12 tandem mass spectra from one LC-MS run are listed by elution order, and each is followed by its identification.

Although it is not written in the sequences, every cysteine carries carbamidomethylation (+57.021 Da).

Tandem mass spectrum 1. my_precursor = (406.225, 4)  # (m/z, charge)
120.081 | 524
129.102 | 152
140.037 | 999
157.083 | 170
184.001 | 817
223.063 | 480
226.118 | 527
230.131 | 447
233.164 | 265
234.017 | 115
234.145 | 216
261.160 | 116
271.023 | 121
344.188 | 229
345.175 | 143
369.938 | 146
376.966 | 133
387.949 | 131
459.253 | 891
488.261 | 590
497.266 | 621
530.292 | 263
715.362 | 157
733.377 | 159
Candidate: FLSHRPGPTVAPQSK (confidence 90%)
Modifications: none
Calculated mass: 1620.8736 Da
Matched intensity: 59%
Bond coverage: 5 of 14
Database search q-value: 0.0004
Protein: Uncharacterized protein C6orf132 (C6orf132, Q5T0Z8)
Taxon: Homo sapiens
Explained peaks:
y2: 234.145
y4: 459.253
y4++: 230.131
y5: 530.292
b2: 261.160
b9++: 497.266
y1-H2O: 129.102
y3-H2O: 344.188
y3-NH3: 345.175
b9-H2O++: 488.261
a2: 233.164
internal PQ: 226.118
immonium F: 120.081

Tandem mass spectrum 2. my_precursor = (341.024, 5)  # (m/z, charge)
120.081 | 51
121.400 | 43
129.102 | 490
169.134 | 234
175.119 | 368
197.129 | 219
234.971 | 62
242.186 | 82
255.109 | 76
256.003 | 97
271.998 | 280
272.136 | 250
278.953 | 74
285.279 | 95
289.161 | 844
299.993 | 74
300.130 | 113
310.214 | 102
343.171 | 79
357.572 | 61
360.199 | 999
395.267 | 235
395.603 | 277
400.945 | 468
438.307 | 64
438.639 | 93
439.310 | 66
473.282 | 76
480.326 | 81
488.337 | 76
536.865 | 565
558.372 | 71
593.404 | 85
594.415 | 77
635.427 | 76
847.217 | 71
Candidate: KPVLKPNKPLILANR (confidence 90%)
Modifications: none
Calculated mass: 1700.0825 Da
Matched intensity: 40%
Bond coverage: 6 of 14
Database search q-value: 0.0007
Protein: Small ribosomal subunit protein mS37 (CHCHD1, Q96BP2)
Taxon: Homo sapiens
Explained peaks:
y1: 175.119
y2: 289.161
y3: 360.199
y4: 473.282
b4: 438.307
b10++: 558.372
y2-NH3: 272.136
y3-NH3: 343.171
internal PVL: 310.214

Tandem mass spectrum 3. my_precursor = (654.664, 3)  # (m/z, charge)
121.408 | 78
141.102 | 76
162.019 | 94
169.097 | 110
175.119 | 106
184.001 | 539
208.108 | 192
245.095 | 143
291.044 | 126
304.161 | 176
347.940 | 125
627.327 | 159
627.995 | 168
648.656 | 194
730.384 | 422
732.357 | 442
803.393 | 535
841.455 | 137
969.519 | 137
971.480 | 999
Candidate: QPAPPKQPM(ox)PAAGELEER (confidence 90%)
Modifications: oxidation on M9
Calculated mass: 1960.9677 Da
Matched intensity: 68%
Bond coverage: 5 of 17
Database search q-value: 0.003
Protein: Formin-like protein 1 (FMNL1, O95466)
Taxon: Homo sapiens
Explained peaks:
y1: 175.119
y2: 304.161
y6: 732.357
y7: 803.393
y9: 971.480
b2-H2O: 208.108
b7-NH3: 730.384
precursor-H2O+++: 648.656
internal PA-CO: 141.102
internal PA: 169.097
internal PM(ox): 245.095

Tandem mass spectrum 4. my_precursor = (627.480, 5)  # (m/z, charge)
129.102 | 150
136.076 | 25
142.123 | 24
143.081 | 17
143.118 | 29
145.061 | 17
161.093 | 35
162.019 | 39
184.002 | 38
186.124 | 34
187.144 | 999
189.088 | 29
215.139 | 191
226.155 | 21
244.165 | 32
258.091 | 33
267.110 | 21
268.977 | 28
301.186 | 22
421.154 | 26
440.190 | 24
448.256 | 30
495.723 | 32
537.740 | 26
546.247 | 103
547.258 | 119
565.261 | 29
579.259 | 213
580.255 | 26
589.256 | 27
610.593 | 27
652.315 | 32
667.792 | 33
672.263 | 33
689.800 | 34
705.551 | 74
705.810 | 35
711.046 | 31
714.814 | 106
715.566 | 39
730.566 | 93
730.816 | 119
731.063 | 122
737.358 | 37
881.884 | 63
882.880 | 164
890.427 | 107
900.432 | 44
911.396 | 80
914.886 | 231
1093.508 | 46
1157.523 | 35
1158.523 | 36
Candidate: TLTSGGHAEHEGKPYCNHPCYAAM(ox)FGPK (confidence 90%)
Modifications: oxidation on M24
Calculated mass: 3132.3640 Da
Matched intensity: 67%
Bond coverage: 9 of 27
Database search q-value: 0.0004
Protein: Cysteine-rich protein 1 (CRIP1, P50238)
Taxon: Homo sapiens
Explained peaks:
y2: 244.165
y3: 301.186
y4: 448.256
y7: 737.358
y8: 900.432
y10: 1157.523
y10++: 579.259
y15++: 914.886
b2: 215.139
b12++: 589.256
y1-H2O: 129.102
y2-H2O: 226.155
y10-CH4SO: 1093.508
y10-CH4SO++: 547.258
y15-CH4SO++: 882.880
b12-H2O++: 580.255
b17-H2O++: 911.396
a2: 187.144
internal AA: 143.081
internal SG: 145.061
internal TS-CO: 161.093
internal GK: 186.124
internal TS: 189.088
internal PC: 258.091
internal EH: 267.110
internal PYC: 421.154
immonium Y: 136.076
y10 isotope: 1158.523

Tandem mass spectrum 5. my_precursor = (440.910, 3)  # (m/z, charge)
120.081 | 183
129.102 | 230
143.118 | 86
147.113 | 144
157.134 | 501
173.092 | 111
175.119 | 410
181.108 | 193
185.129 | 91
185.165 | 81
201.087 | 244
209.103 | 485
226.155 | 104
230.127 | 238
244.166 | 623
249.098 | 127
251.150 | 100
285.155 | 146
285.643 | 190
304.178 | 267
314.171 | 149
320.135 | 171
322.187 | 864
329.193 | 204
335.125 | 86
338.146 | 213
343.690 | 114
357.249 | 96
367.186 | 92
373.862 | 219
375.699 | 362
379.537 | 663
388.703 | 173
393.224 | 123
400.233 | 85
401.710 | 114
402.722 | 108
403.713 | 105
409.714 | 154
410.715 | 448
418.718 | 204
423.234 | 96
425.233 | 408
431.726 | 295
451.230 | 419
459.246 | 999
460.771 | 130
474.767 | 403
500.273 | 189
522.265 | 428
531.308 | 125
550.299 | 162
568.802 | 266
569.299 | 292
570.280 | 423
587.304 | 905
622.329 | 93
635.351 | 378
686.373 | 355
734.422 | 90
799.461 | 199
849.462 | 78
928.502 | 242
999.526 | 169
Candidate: ALHAELVQHFR (confidence 99%)
Modifications: none
Calculated mass: 1319.7099 Da
Matched intensity: 65%
Bond coverage: 9 of 10
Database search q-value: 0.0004
Protein: Ankyrin repeat domain-containing protein SOWAHC (SOWAHC, Q53LP3)
Taxon: Homo sapiens
Explained peaks:
y1: 175.119
y3: 459.246
y3++: 230.127
y4: 587.304
y5: 686.373
y5++: 343.690
y6: 799.461
y6++: 400.233
y7: 928.502
y9++: 568.802
y9+++: 379.537
b2: 185.129
b3: 322.187
b4: 393.224
b5: 522.265
b6: 635.351
b7: 734.422
b9++: 500.273
y4-NH3: 570.280
y4-NH3++: 285.643
b3-H2O: 304.178
b8-NH3++: 423.234
a2: 157.134
internal AE-CO: 173.092
internal HA-CO: 181.108
internal AE: 201.087
internal HA: 209.103
internal LH: 251.150
internal AEL: 314.171
internal HAE-H2O: 320.135
internal HAE: 338.146
internal LHAE: 451.230
immonium F: 120.081
y9++ isotope: 569.299

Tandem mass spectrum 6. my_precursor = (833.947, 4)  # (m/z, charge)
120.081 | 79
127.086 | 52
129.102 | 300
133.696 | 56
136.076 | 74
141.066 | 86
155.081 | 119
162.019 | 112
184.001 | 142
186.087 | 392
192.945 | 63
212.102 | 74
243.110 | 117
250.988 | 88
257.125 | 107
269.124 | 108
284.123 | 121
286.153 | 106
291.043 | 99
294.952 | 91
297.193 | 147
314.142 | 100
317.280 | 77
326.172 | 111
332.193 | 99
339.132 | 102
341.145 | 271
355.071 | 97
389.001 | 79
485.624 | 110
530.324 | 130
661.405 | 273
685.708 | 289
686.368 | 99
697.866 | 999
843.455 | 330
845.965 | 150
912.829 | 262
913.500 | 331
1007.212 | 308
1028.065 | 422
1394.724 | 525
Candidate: GGAAGPGEPVEVKEPPGLPAKPPASAQPTDELLR (confidence 90%)
Modifications: none
Calculated mass: 3331.7412 Da
Matched intensity: 64%
Bond coverage: 9 of 33
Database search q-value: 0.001
Protein: Uncharacterized protein C6orf132 (C6orf132, Q5T0Z8)
Taxon: Homo sapiens
Explained peaks:
y4: 530.324
y7: 843.455
y13: 1394.724
y13++: 697.866
y16++: 845.965
y20++: 1028.065
y20+++: 685.708
y26+++: 912.829
y29+++: 1007.212
b3: 186.087
b4: 257.125
b5: 314.142
internal GP-CO: 127.086
internal GP: 155.081
internal GPG: 212.102
internal PGE: 284.123
internal PAK: 297.193
internal EPV: 326.172
internal GPGE: 341.145

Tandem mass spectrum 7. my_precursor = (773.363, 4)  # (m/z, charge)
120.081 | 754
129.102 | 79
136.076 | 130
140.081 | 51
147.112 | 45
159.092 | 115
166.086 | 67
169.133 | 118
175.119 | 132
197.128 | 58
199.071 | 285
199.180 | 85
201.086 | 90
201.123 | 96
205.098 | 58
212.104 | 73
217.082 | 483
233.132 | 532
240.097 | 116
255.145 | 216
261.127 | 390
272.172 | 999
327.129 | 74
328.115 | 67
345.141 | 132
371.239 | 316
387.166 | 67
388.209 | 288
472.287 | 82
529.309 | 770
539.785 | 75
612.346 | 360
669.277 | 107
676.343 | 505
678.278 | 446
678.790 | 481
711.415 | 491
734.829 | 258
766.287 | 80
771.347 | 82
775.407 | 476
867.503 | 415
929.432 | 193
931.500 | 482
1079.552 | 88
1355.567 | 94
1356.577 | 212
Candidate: M(ox)LSELKDEYDDLAESEQFGVVM(ox)GTVPR (confidence 90%)
Modifications: oxidation on M1 and oxidation on M22
Calculated mass: 3089.4209 Da
Matched intensity: 79%
Bond coverage: 12 of 26
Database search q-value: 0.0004
Protein: Protein diaphanous homolog 1 (DIAPH1, O60610)
Taxon: Homo sapiens
Explained peaks:
y1: 175.119
y2: 272.172
y3: 371.239
y4: 472.287
y5: 529.309
y6: 676.343
y7: 775.407
y7++: 388.209
y9: 931.500
y10++: 539.785
b2: 261.127
b11: 1355.567
b12++: 734.829
y2-NH3: 255.145
y6-CH4SO: 612.346
y7-CH4SO: 711.415
y9-CH4SO: 867.503
b2-CH4SO: 197.128
b11-H2O++: 669.277
a2: 233.132
internal SE-H2O: 199.071
internal AE: 201.086
internal LS: 201.123
internal FG: 205.098
internal SE: 217.082
internal SEQ-H2O: 327.129
internal SEQ: 345.141
immonium F: 120.081
immonium Y: 136.076

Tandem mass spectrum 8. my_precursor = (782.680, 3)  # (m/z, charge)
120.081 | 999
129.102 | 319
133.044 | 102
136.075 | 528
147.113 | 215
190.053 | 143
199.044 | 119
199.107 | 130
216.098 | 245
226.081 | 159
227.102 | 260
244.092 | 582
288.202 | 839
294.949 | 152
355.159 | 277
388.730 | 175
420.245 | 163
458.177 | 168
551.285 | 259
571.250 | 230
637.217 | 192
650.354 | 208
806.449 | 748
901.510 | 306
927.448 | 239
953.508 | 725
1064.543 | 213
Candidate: NEYDDLCEPEQFGVVMSSVK (confidence 90%)
Modifications: only the fixed ones
Calculated mass: 2345.0192 Da
Matched intensity: 71%
Bond coverage: 7 of 19
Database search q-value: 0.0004
Protein: Protein diaphanous homolog 2 (DIAPH2, O60879)
Taxon: Homo sapiens
Explained peaks:
y1: 147.113
y4: 420.245
y5: 551.285
y6: 650.354
y8: 806.449
y9: 953.508
b2: 244.092
y1-H2O: 129.102
y10-NH3: 1064.543
b2-H2O: 226.081
a2: 216.098
internal EP-CO: 199.107
internal EP: 227.102
internal PEQ: 355.159
immonium F: 120.081
immonium C(cam): 133.044
immonium Y: 136.075

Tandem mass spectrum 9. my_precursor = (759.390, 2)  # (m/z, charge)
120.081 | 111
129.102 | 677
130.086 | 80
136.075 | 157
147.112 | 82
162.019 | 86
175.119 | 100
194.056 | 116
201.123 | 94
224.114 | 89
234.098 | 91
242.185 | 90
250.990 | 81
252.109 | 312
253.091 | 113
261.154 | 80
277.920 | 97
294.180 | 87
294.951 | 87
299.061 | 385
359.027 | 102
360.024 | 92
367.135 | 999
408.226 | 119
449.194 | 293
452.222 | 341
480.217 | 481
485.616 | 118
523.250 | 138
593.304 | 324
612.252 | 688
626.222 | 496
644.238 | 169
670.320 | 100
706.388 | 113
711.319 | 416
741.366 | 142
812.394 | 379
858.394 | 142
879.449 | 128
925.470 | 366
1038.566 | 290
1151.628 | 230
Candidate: GGHDIILAAFDNFK (confidence 99%)
Modifications: none
Calculated mass: 1516.7674 Da
Matched intensity: 59%
Bond coverage: 11 of 13
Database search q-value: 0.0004
Protein: Formin-like protein 1 (FMNL1, O95466)
Taxon: Homo sapiens
Explained peaks:
y1: 147.112
y2: 294.180
y3: 408.226
y4: 523.250
y5: 670.320
y6: 741.366
y7: 812.394
y8: 925.470
y9: 1038.566
y10: 1151.628
b3: 252.109
b4: 367.135
b5: 480.217
b6: 593.304
b7: 706.388
y1-H2O: 129.102
y1-NH3: 130.086
b3-H2O: 234.098
a3: 224.114
a5: 452.222
internal HD: 253.091
immonium F: 120.081

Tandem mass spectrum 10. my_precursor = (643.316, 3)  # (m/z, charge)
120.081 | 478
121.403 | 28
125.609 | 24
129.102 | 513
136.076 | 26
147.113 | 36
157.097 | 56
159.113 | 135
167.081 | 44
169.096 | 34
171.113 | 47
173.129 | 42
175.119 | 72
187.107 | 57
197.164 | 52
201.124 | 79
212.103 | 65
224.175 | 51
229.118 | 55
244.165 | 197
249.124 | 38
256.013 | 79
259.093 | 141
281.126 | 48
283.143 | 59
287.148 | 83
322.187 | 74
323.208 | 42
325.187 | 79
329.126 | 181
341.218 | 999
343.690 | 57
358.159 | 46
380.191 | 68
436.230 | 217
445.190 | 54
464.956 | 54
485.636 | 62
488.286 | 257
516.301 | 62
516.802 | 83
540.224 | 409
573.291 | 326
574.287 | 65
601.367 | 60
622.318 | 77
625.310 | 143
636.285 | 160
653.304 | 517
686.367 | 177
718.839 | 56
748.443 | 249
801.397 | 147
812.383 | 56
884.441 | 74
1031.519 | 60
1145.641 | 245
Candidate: KLSVEEFFM(ox)DLHNFR (confidence 90%)
Modifications: oxidation on M9
Calculated mass: 1926.9298 Da
Matched intensity: 24%
Bond coverage: 6 of 14
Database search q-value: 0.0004
Protein: Protein diaphanous homolog 1 (DIAPH1, O60610)
Taxon: Homo sapiens
Explained peaks:
y1: 175.119
y2: 322.187
y3: 436.230
y4: 573.291
y4++: 287.148
y6: 801.397
b6: 686.367
b6++: 343.690
y7-CH4SO: 884.441
b2-H2O: 224.175
internal VEE: 358.159
internal SVEE: 445.190
immonium F: 120.081

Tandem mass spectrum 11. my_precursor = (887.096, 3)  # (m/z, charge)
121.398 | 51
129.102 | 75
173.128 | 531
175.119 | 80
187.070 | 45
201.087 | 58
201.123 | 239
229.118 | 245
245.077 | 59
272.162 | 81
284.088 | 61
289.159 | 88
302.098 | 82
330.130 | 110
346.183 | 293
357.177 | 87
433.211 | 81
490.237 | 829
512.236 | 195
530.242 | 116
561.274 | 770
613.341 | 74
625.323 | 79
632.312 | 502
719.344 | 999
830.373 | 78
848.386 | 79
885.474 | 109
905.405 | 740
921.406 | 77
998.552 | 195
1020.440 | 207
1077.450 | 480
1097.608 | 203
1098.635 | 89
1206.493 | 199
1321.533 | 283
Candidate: SIAEEIKNLVGALDEGDGESAAGSGGGR (confidence 99%)
Modifications: none
Calculated mass: 2658.2733 Da
Matched intensity: 97%
Bond coverage: 21 of 27
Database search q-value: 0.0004
Protein: Ankyrin repeat domain-containing protein SOWAHC (SOWAHC, Q53LP3)
Taxon: Homo sapiens
Explained peaks:
y1: 175.119
y3: 289.159
y4: 346.183
y5: 433.211
y6: 490.237
y7: 561.274
y8: 632.312
y9: 719.344
y10: 848.386
y11: 905.405
y12: 1020.440
y13: 1077.450
y14: 1206.493
y15: 1321.533
b2: 201.123
b3: 272.162
b5: 530.242
b8: 885.474
b9: 998.552
b10: 1097.608
b12++: 613.341
y10-H2O: 830.373
b5-H2O: 512.236
b6-H2O: 625.323
a2: 173.128
internal EG: 187.070
internal AE: 201.087
internal LD: 229.118
internal DE: 245.077
internal DEG-H2O: 284.088
internal DEG: 302.098
internal AEE: 330.130
internal GALD: 357.177

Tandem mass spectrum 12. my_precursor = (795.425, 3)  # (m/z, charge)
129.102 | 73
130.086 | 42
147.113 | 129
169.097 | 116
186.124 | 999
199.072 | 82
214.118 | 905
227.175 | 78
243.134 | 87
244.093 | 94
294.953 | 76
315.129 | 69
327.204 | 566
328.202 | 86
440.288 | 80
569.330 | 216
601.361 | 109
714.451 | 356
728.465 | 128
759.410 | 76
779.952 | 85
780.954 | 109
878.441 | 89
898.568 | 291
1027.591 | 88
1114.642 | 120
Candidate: NVILEVNEDMLSEALIQNLVK (confidence 90%)
Modifications: none
Calculated mass: 2383.2669 Da
Matched intensity: 80%
Bond coverage: 9 of 20
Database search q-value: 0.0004
Protein: Protein diaphanous homolog 2 (DIAPH2, O60879)
Taxon: Homo sapiens
Explained peaks:
y1: 147.113
y5: 601.361
y6: 714.451
y8: 898.568
y10: 1114.642
b2: 214.118
b3: 327.204
b4: 440.288
b5: 569.330
y1-H2O: 129.102
y1-NH3: 130.086
a2: 186.124
internal IL: 227.175
internal LE: 243.134
internal NE: 244.093

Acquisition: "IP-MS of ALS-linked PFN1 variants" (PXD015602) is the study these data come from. In terms of species, the sample is from Homo sapiens. Protein digestion was performed with trypsin. Instrument: Q Exactive, HCD.